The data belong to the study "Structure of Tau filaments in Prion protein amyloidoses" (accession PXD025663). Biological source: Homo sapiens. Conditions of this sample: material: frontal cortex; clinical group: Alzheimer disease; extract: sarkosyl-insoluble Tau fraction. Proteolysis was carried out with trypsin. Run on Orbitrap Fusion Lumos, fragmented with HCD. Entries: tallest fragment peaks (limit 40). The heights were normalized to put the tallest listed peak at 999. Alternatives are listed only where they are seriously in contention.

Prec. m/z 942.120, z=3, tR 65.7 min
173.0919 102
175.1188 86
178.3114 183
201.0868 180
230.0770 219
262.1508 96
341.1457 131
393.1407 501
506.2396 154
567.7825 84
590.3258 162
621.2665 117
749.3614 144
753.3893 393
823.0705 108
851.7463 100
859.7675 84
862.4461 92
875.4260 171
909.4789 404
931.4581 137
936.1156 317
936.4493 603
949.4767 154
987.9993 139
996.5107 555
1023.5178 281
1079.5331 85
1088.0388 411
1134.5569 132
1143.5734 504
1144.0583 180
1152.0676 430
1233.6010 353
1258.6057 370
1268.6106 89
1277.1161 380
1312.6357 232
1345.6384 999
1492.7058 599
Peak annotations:
a2: 173.0919
y1: 175.1188
b2: 201.0868
b4-H2O: 341.1457
y4: 506.2396
y10 2+: 567.7825
y5: 621.2665
y6: 749.3614
y22 3+: 851.7463
y7: 862.4461
y23 3+: 875.4260
y16 2+: 931.4581
precursor-H2O 3+: 936.1156
precursor-NH3 3+: 936.4493
y8: 949.4767
y17 2+: 987.9993
y18 2+: 1023.5178
y19-NH3 2+: 1079.5331
y19 2+: 1088.0388
y10: 1134.5569
y20 2+: 1152.0676
y21 2+: 1233.6010
y22-NH3 2+: 1268.6106
y22 2+: 1277.1161
y23 2+: 1312.6357
Top candidate: EAASYQEALARLEEEGQSLKDEMAR
Match confidence: secure
Modified residues: none
Chemical formula: C117H190N34O45S
Backbone bonds with an ion: 15 of 24
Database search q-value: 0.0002
Taxon: Homo sapiens
Precursor neutral mass: 2823.338 Da
Residues the ladder does not order: E1-A2, A10-E15, G16-Q17, E22-A24